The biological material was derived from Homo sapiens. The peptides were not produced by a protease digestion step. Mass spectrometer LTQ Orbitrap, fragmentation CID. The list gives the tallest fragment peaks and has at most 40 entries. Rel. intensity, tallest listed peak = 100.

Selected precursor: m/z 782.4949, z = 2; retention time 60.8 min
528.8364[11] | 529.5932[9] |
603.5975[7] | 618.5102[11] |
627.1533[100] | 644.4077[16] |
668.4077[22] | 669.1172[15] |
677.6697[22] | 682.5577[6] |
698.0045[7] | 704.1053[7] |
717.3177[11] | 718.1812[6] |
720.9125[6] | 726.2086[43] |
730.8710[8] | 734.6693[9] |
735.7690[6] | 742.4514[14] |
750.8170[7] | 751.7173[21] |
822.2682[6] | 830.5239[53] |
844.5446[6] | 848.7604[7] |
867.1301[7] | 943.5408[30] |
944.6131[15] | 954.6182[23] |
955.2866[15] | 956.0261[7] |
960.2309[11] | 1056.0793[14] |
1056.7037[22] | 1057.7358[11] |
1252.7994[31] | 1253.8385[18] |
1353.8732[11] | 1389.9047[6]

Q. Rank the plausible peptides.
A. IPTPVLIWNKVKR
Posterior probability: 99%

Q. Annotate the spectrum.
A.
* 528.8364 = y8^2
* 668.4077 = y11-H2O^2
* 830.5239 = y6
* 1056.7037 = y8
* 1252.7994 = y10
* 1353.8732 = y11
* 1389.9047 = b12

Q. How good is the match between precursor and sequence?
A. The mass error is +5.9 ppm, as the calculated m/z is 782.4903.

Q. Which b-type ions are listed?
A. b12.

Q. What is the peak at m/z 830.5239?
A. The peak at m/z 830.5239 is assigned to y6, which represents the last 6 residues (WNKVKR), charge 1+.